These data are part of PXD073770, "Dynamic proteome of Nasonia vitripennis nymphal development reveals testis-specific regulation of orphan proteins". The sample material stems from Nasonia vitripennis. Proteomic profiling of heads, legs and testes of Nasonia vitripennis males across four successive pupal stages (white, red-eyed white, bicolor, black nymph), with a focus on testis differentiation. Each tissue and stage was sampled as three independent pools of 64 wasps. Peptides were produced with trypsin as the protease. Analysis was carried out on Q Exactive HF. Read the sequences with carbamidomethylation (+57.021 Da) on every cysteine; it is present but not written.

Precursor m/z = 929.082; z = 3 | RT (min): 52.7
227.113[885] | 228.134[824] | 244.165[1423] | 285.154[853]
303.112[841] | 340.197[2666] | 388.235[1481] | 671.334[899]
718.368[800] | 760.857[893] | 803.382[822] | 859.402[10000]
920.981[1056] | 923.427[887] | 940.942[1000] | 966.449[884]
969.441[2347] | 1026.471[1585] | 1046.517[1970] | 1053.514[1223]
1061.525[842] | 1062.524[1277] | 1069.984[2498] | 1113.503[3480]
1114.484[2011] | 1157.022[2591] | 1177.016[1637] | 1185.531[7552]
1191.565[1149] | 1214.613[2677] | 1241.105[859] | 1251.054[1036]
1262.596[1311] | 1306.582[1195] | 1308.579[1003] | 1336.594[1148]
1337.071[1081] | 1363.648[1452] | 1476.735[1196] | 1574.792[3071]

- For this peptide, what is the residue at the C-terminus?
  R, that is, arginine.

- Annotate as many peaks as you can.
  388.235: y3 +VNR | 803.382: y7 | 966.449: y8 +Y | 1306.582: y11 +PNE | 859.402: y15++ | 940.942: y16++ +Y | 969.441: y17++ +G | 1026.471: y18++ +N | 1069.984: y19++ +S | 1113.503: y20++ +S | 1157.022: y21++ +S | 1185.531: y22++ +G | 1251.054: y23++ +M | 1336.594: y26++ +GGG | 228.134: b3 +LGG | 285.154: b4 +G | 671.334: y5-H2O | 1177.016: y22-NH3++ | 923.427: parent-NH3+++ | 303.112: int GGGM

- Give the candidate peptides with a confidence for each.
  #1 LGGGMGSSSNGYPTGRPNEYGGWDVNR | 99%

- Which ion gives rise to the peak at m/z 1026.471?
  The signal at m/z 1026.471 corresponds to y18++, namely the last 18 residues (NGYPTGRPNEYGGWDVNR), charge 2+.

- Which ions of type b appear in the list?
  b3 and b4.

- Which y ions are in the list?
  y3, y7, y8, y11, y15, y16, y17, y18, y19, y20, y21, y22, y23 and y26.